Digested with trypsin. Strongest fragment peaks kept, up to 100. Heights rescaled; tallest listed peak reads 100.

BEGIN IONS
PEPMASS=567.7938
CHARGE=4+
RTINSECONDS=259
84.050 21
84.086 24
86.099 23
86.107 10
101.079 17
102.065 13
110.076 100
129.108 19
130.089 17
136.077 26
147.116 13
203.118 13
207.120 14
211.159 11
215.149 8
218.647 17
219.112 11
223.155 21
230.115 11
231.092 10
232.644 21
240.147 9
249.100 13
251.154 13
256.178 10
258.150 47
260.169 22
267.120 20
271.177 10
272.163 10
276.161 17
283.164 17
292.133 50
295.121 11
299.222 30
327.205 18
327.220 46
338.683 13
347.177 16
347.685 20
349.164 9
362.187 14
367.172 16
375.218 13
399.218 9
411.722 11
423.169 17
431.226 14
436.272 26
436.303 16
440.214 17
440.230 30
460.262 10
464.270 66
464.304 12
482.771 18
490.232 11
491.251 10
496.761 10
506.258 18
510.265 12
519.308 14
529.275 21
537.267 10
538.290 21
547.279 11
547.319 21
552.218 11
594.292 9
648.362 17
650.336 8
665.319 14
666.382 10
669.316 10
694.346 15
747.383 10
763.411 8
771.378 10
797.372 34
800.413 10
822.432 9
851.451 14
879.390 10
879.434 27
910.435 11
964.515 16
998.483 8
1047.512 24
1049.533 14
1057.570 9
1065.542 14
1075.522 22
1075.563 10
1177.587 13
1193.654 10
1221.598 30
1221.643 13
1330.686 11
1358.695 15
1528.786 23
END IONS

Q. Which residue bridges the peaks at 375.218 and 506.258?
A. The step is 131.040; methionine (M) has residue mass 131.040 and matches it.

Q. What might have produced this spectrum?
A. RVAHTEAGGITQHIGAYMVEK - almost certain

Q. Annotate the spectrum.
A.
L/I immonium	86.099
a1	129.108
y1-NH3	130.089
Y immonium	136.077
y1	147.116
internal TQ	230.115
internal TE	231.092
b4^2	232.644
b2	256.178
y2-H2O	258.150
internal GIT	272.163
y2	276.161
b5^2	283.164
a3	299.222
b3	327.220
b6-H2O^2	338.683
b6^2	347.685
internal TQH-H2O	349.164
y6-NH3^2	362.187
internal TQH	367.172
y3	375.218
b8^2	411.722
internal GAYM	423.169
b9-H2O^2	431.226
a4	436.272
b9^2	440.230
b4	464.270
b14^3	491.251
b10^2	496.761
y4	506.258
b15^3	510.265
b11-H2O^2	538.290
b11^2	547.279
b5-H2O	547.319
y5	669.316
b6	694.346
b7-H2O	747.383
y7	797.372
b16^2	800.413
b8	822.432
a9	851.451
b9	879.434
y8	910.435
y19-NH3^2	998.483
y9	1047.512
b11-H2O	1075.563
b12	1221.643
a13	1330.686
b13	1358.695
b15	1528.786

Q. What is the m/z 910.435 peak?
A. Assignment for m/z 910.435: y8, i.e. the last 8 residues (IGAYMVEK), charge 1+.

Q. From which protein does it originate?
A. Translation initiation factor IF-2 (infB, P55972, Helicobacter pylori), residues 469 to 489.

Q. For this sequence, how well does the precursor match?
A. The theoretical m/z is 567.7943, which gives an error of -0.9 ppm.